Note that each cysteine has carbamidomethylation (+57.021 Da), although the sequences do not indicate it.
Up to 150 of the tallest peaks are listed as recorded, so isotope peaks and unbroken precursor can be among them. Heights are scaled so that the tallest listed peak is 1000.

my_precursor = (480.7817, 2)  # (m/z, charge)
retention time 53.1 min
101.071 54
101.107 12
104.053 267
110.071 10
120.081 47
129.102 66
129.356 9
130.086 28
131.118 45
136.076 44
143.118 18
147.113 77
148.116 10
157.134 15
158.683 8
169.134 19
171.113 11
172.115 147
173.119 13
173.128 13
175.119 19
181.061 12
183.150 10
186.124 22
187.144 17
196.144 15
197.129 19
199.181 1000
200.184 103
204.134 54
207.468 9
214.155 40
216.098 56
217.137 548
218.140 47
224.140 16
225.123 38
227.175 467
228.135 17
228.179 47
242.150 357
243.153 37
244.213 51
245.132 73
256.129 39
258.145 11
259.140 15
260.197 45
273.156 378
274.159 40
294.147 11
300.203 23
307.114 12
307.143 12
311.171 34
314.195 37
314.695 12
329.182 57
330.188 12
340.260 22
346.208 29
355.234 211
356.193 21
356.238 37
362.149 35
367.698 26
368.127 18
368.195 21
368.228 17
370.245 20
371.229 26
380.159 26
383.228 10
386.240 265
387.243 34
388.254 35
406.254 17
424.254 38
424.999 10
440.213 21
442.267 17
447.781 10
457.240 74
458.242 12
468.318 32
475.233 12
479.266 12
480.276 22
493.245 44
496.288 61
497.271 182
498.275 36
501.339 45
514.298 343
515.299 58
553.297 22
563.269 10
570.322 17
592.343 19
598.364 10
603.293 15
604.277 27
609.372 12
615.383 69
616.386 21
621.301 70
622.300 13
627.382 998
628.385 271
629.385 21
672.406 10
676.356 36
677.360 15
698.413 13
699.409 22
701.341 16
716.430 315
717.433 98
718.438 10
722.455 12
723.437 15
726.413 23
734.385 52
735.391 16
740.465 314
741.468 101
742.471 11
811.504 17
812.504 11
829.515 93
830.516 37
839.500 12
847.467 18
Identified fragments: imm Q 101.07, imm K 101.11, imm M 104.05, y1-H2O 129.10, y1-NH3 130.09, y1 147.11, y1 isotope 148.12, a2 217.14, a2 isotope 218.14, b2 245.13, y2 260.20, int LTN-H2O 311.17, int LTN 329.18, int LTN isotope 330.19, int LQI 355.23, int NLQ 356.19, int LQI isotope 356.24, y3-H2O 370.25, y3-NH3 371.23, y3 388.25, y7-H2O++ 406.25, int LTNL 442.27, int TNLQ 457.24, int TNLQ isotope 458.24, y4 501.34, y5 615.38, y5 isotope 616.39, y6-H2O 698.41, y6-NH3 699.41, y6 716.43, y6 isotope 717.43, y6 2nd isotope 718.44, y7-H2O 811.50, y7-H2O isotope 812.50, y7 829.52, y7 isotope 830.52
ID: MLTNLQIK - firm, 99%
Modifications: none | Elemental formula: C42H77N11O12S | Error: +1.5 ppm | Matched intensity: 27% | Observed mass: 959.549 Da | Stretches of unproven order: none

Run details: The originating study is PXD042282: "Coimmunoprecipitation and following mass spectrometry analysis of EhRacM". The sample was taken from Entamoeba histolytica HM-1:IMSS. Conditions of this sample: strain: HM-1:IMSS; material: trophozoites; genotype: empty vector (pEhEx-HA mock); treatment: DSP crosslinking; medium: BIS medium; extract: anti-HA co-immunoprecipitation eluate. Digested with trypsin. Instrument: Orbitrap Fusion Lumos.